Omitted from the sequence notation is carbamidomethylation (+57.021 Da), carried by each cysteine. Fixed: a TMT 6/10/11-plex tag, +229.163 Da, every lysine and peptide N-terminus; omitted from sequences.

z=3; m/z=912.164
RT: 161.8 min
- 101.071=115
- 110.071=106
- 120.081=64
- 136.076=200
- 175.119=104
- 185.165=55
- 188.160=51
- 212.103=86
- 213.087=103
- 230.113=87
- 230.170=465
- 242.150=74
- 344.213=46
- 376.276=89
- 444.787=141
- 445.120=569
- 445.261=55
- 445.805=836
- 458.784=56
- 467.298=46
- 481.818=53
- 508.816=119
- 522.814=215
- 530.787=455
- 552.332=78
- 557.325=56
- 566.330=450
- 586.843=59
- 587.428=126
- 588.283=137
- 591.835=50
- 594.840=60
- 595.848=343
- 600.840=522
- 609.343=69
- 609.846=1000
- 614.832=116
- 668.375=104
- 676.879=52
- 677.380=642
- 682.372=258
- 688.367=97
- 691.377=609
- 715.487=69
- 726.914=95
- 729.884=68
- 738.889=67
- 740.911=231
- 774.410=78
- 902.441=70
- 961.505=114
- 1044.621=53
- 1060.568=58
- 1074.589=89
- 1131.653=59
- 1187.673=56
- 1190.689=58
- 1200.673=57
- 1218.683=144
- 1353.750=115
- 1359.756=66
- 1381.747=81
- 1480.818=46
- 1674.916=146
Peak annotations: y_1+ +R (175.119); y_8+ (961.505); y_9+ +L (1074.589); y_10+ +L (1187.673); y_12+ +TA (1359.756); y_15+ +PAF (1674.916); b_1+ +N (344.213); b_3+ +ED (588.283); b_5+ +KD (1060.568); b_5++ (530.787); b_7++ +PA (614.832); b_8++ +F (688.367); b_9++ +T (738.889); b_10++ +A (774.410); b_9-H2O++ (729.884); a_2+ (445.261); Q immonium (101.071); F immonium (120.081); whole tag (230.170)
Peptide call: NEDKDPAFTALLTTQTQVQR
Chance of being right: 0.99
Modifications: only the fixed ones; Bonds covered: 10 of 19; Protein match: Cysteine-rich secretory protein 3 (CRISP3, P54108); Organism: Homo sapiens; Cleavage: one end was not made by the enzyme; Order not shown by the fragments: E2-D3, K4-D5, P6-A7, T13-Q19

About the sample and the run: Origin (species): Homo sapiens. Conditions of this sample: material: seminal plasma. The proteins had been digested by trypsin. Mass spectrometer: LTQ Orbitrap Velos. Fragmentation method: HCD.